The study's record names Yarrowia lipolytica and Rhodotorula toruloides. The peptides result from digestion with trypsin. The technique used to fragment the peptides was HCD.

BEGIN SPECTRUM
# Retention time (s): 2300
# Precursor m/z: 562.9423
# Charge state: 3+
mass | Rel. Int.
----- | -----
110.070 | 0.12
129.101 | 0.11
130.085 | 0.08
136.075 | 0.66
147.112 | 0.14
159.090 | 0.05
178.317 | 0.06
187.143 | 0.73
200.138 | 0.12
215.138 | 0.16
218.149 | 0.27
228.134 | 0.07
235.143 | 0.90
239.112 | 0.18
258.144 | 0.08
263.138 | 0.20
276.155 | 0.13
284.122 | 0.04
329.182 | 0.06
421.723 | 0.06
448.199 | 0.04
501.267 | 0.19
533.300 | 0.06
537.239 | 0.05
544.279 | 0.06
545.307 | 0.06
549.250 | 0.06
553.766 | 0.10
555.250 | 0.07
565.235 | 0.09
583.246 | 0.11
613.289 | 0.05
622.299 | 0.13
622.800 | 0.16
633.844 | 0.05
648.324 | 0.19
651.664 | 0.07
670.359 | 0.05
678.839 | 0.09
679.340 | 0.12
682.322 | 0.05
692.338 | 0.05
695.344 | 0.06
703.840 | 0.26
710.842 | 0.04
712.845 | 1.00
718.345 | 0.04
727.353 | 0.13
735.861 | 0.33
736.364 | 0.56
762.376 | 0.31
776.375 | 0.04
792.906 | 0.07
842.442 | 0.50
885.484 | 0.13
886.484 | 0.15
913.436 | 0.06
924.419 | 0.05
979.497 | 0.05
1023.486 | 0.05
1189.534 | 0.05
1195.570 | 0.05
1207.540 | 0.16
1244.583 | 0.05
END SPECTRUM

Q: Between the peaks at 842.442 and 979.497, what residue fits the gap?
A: Gap: 137.055 | Match: histidine (H) | Residue mass: 137.059

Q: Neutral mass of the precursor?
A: Taking the proton mass 1.00728 off the m/z and then multiplying by 3 gives 1685.805 Da.

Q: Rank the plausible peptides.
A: {"YVETNTHPMLPADAK": 0.99}

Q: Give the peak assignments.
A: H immonium 110.070, y1-18 129.101, y1-17 130.085, Y immonium 136.075, y1 147.112, y2-18 200.138, y2 218.149, a2 235.143, internal TH 239.112, b2 263.138, internal PAD 284.122, y8(2+) 421.723, y5 501.267, b9(2+) 537.239, y12(2+) 648.324, y13-18(2+) 703.840, y13(2+) 712.845, y14(2+) 762.376, y8 842.442, b8-18 924.419, y9 979.497

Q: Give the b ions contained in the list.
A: b2 and b9.

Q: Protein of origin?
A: dolichyl-phosphate-mannose--protein mannosyltransferase (FGENESH: predicted gene_1.351, A0A0K3C7N4, Rhodotorula toruloides), residues 594 to 608; number of other genes with the same peptide: 2.

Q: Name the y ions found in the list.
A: y1, y2, y5, y8, y9, y12, y13 and y14.

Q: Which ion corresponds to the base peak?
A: The peak at m/z 712.845 belongs to y13(2+), i.e. the last 13 residues (ETNTHPMLPADAK), charge 2+.